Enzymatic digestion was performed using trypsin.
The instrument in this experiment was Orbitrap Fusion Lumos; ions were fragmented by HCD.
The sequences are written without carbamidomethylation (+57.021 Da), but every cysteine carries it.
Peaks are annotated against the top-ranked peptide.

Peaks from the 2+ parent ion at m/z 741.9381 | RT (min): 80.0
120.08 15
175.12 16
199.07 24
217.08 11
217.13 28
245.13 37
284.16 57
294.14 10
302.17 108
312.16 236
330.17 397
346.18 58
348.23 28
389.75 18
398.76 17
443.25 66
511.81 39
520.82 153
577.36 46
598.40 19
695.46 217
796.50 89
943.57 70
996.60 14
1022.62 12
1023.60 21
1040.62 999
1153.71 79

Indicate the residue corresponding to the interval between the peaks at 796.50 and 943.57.
Spacing 147.07 -> phenylalanine (F), residue mass 147.07.

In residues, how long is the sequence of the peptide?
13 amino acid residues.

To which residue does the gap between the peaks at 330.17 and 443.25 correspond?
A residue mass of 113.08, that of leucine or isoleucine (L/I), matches the observed gap of 113.08.

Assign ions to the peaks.
- y_1, 175.12
- y_5, 598.40
- y_6, 695.46
- y_6++, 348.23
- y_7, 796.50
- y_7++, 398.76
- y_8, 943.57
- y_9, 1040.62
- y_9++, 520.82
- y_10, 1153.71
- y_10++, 577.36
- b_2, 217.08
- b_3, 330.17
- b_4, 443.25
- y_7-H2O++, 389.75
- y_9-H2O, 1022.62
- y_9-NH3, 1023.60
- y_9-H2O++, 511.81
- b_2-H2O, 199.07
- b_3-H2O, 312.16
- a_3, 302.17
- internal PF-CO, 217.13
- internal PF, 245.13
- internal PFT, 346.18
- imm(F), 120.08

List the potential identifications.
(ac)-SSILPFTPPVVKR - very strong

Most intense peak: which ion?
The m/z 1040.62 peak is y_9, meaning the last 9 residues (PFTPPVVKR), charge 1+.

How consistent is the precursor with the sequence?
The theoretical value, m/z 741.9376, yields a relative error of +0.7 ppm.